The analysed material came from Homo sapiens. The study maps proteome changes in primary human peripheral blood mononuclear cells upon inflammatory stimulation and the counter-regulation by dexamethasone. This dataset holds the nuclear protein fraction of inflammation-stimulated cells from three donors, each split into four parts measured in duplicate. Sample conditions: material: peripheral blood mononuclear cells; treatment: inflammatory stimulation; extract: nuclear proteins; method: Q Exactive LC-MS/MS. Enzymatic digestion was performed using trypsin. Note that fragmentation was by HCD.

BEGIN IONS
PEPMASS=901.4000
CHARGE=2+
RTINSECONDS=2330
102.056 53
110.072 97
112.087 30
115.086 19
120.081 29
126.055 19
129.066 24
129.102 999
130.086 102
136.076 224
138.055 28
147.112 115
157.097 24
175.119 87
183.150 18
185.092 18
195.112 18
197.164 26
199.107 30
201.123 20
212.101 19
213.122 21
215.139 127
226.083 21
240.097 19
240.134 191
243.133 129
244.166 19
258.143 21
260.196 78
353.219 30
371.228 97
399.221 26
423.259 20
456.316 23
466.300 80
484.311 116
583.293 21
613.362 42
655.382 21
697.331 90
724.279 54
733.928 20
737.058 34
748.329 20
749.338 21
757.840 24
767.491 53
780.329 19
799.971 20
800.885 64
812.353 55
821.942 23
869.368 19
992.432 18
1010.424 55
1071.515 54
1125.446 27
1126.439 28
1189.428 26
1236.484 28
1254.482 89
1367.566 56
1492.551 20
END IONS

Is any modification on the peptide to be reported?
Yes. Reportable: oxidation on M7 and carbamidomethylation on C11.

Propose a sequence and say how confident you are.
1. IEKIEDM[+15.9949]DDNC[+57.0215]YLK	99%

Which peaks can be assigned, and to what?
147.11: y1+ +K | 260.20: y2+ +L | 423.26: y3+ +Y | 583.29: y4+ +C[+57.0215] | 697.33: y5+ +N | 812.35: y6+ +D | 243.13: b2+ +IE | 371.23: b3+ +K | 484.31: b4+ +I | 129.10: y1-H2O+ | 130.09: y1-NH3+ | 1010.42: y8-CH4SO+ | 1125.45: y9-CH4SO+ | 1367.57: y11-CH4SO+ | 353.22: b3-H2O+ | 466.30: b4-H2O+ | 215.14: a2+ | 456.32: a4+ | 102.06: Imm-E | 136.08: Imm-Y

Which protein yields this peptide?
CD48 antigen (CD48, P09326), residues 138 to 151.

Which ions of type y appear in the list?
y1, y2, y3, y4, y5 and y6.